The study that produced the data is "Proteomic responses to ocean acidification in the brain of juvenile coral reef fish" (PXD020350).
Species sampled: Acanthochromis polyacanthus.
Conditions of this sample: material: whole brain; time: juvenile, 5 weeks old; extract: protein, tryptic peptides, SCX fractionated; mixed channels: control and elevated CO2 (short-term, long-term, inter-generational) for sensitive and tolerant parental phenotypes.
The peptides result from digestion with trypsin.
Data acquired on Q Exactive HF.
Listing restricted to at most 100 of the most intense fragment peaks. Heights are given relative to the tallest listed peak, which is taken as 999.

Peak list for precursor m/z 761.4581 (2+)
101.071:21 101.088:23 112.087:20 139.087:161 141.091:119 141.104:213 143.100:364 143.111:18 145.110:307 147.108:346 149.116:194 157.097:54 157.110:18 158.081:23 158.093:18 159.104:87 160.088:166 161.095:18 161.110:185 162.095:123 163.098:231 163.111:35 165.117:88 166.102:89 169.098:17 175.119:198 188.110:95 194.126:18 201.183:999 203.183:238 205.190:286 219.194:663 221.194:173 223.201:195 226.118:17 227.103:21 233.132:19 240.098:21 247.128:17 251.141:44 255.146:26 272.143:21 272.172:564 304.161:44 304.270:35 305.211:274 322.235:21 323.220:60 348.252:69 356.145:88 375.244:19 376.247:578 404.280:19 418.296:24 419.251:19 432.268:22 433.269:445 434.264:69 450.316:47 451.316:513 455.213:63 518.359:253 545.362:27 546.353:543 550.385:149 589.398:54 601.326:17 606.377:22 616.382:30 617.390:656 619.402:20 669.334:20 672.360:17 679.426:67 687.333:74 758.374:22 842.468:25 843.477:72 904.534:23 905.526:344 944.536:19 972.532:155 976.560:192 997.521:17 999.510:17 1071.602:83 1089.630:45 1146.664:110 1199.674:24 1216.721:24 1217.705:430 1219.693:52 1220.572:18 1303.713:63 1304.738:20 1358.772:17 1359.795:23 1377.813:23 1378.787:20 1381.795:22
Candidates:
- (itraq8)-AGIAPEEVK(itraq8) - confident
Modified residues: an iTRAQ 8-plex tag on the N-terminus and an iTRAQ 8-plex tag on K9
Elemental formula: C54[13C]14H116N16[15N]2O20
Explained intensity: 37%
Bonds covered: 7 of 8
Neutral mass: 1520.902 Da
Assigned peaks: y1 = 451.316, y2 = 550.385, y3 = 679.426, y5 = 905.526, y6 = 976.560, y8 = 1146.664, b1 = 376.247, b2 = 433.269, b3 = 546.353, b4 = 617.390, b6 = 843.477, b7 = 972.532, b8 = 1071.602, a1 = 348.252, a3 = 518.359, a4 = 589.398, a7 = 944.536, internal PEE = 356.145, internal PEEV = 455.213, tag ion = 305.211